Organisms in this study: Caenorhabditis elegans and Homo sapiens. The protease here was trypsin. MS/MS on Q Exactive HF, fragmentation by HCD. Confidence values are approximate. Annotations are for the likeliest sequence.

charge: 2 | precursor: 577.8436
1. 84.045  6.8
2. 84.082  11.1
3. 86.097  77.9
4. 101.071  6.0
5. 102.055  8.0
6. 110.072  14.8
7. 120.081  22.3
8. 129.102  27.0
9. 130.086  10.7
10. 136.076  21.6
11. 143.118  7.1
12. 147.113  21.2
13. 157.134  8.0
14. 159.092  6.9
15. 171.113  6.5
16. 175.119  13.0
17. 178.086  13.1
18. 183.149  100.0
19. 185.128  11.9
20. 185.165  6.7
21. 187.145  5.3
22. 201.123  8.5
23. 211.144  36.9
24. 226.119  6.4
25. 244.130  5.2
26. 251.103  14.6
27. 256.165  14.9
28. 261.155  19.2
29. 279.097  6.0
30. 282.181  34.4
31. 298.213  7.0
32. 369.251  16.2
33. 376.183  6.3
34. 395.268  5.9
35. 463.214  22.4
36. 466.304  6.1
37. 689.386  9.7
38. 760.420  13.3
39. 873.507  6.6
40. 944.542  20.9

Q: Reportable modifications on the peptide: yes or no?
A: No, none.

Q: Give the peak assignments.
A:
147.11 y1
261.16 y2
376.18 y3
463.21 y4
689.39 y6
760.42 y7
873.51 y8
944.54 y9
211.14 b2
282.18 b3
395.27 b4
466.30 b5
129.10 y1-18
130.09 y1-17
244.13 y2-17
183.15 a2
157.13 internal IA-28
185.13 internal IA
201.12 internal IS
256.17 internal ALA
298.21 internal IAL
369.25 internal IALA
84.08 imm K-17
86.10 imm L/I

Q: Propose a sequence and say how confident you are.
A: {"PIALALISDNK": 0.99}

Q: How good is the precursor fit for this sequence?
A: theoretical_mz=577.8426; error=+1.7 ppm.